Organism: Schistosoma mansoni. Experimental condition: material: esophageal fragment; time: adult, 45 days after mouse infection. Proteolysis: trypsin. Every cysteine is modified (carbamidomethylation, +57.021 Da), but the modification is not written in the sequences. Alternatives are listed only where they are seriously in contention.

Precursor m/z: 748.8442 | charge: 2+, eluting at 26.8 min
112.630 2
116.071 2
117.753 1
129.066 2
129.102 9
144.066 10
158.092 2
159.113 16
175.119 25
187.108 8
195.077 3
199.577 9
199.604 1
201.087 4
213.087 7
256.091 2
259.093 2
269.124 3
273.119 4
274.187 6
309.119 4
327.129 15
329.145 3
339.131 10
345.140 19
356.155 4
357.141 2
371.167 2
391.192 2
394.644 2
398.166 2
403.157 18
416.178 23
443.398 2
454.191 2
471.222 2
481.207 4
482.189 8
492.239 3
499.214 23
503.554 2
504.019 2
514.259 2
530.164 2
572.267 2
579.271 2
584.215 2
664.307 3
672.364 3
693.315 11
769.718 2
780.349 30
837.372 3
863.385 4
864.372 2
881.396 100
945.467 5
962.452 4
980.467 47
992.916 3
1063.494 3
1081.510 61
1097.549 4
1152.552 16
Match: [+42.0106]-TSNATVTSNSTTDR (99%)
Mods: acetylation on the N-terminus | Calculated monoisotopic mass: 1495.6750 Da | Mass error: -0.8 ppm | Matched intensity: 72% | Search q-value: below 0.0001 | Protein's organism: Schistosoma mansoni | Measured neutral mass: 1495.674 Da
Peaks accounted for:
- 116.071: a1+
- 144.066: b1+
- 158.092: y1-NH3+
- 175.119: y1+
- 213.087: b2-H2O+
- 273.119: y2-NH3+
- 327.129: b3-H2O+
- 345.140: b3+
- 391.192: y3+
- 398.166: b4-H2O+
- 416.178: b4+
- 492.239: y4+
- 499.214: b5-H2O+
- 579.271: y5+
- 693.315: y6+
- 780.349: y7+
- 863.385: y8-H2O+
- 864.372: y8-NH3+
- 881.396: y8+
- 962.452: y9-H2O+
- 980.467: y9+
- 1063.494: y10-H2O+
- 1081.510: y10+
- 1152.552: y11+